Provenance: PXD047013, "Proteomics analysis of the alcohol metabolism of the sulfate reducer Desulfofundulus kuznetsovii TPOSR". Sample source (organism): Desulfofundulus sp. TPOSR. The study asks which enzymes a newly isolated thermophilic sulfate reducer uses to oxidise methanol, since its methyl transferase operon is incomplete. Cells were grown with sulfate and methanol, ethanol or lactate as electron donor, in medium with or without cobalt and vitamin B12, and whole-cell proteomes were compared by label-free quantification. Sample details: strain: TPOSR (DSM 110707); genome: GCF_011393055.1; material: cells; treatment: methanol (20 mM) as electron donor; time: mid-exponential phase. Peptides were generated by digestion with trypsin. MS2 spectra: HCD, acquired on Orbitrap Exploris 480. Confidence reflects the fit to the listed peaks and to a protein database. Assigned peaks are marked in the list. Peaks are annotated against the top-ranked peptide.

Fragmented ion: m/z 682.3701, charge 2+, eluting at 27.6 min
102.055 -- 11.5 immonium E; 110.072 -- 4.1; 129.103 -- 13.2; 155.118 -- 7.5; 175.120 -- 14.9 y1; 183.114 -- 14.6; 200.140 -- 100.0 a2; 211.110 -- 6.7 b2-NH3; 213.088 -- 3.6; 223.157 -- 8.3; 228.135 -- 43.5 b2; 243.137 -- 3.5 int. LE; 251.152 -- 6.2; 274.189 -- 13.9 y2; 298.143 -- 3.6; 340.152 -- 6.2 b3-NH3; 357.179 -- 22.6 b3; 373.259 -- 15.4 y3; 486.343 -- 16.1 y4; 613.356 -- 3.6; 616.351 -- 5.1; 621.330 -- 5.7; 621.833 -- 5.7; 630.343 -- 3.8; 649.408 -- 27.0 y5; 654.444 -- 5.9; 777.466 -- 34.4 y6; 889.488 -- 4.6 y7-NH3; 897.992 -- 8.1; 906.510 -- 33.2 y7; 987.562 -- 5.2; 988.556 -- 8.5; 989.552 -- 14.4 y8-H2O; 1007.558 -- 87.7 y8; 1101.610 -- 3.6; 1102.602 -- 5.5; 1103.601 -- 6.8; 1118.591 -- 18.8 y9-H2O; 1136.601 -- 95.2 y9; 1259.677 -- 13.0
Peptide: NLETEQYLVVR (high, 99%)
Modifications: none; Chemical formula: C60H98N16O20; Matched intensity: 80%; Cleavages seen: 9 of 10; Measured neutral mass: 1362.726 Da; Specificity: one end was not made by the enzyme; Residues whose order the peaks leave open: N1-L2